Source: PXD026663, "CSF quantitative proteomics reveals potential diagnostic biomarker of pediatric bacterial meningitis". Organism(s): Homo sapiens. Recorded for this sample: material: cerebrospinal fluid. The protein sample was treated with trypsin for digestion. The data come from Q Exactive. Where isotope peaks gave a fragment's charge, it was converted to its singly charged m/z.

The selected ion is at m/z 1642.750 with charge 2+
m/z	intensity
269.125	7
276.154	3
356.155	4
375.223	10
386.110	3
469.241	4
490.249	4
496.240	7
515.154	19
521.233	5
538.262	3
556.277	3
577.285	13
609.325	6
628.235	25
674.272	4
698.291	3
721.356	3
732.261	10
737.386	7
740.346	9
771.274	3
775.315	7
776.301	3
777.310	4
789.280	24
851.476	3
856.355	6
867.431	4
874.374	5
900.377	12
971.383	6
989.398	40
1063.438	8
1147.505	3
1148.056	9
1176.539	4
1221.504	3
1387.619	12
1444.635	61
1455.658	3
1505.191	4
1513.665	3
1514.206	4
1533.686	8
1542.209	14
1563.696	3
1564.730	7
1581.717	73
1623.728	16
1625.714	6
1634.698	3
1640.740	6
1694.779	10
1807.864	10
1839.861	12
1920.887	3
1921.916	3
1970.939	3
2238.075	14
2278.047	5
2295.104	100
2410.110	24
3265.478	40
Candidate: SLGPNSC(+57.02)SAN(+0.98)GPGLYLIHGPNLYC(+57.02)YSDVEK isolated at M+1
Confidence: fairly confident
Modifications: carbamidomethylation on C7, deamidation on N10 and carbamidomethylation on C24; Monoisotopic mass: 3282.4962 Da; Share of listed intensity explained: 69%; Taxon: Homo sapiens
Assignments:
* 269.125 = internal GPN
* 276.154 = y_2
* 356.155 = internal GPNS
* 375.223 = y_3
* 469.241 = b_5
* 490.249 = y_4
* 538.262 = b_6-H2O
* 556.277 = b_6
* 577.285 = y_5
* 698.291 = b_7-H2O
* 740.346 = y_6
* 856.355 = b_9-H2O
* 874.374 = b_9
* 900.377 = y_7
* 971.383 = b_10-H2O
* 989.398 = b_10
* 1063.438 = y_8
* 1148.056 = y_20^2
* 1176.539 = y_9
* 1387.619 = y_11
* 1444.635 = y_12
* 1505.191 = y_27-NH3^2
* 1513.665 = y_27^2
* 1533.686 = y_28-NH3^2
* 1542.209 = y_28^2
* 1563.696 = y_13-H2O
* 1581.717 = y_13
* 1694.779 = y_14
* 1807.864 = y_15
* 1839.861 = b_18
* 1970.939 = y_16
* 2238.075 = y_19
* 2278.047 = y_20-NH3
* 2295.104 = y_20
* 2410.110 = y_21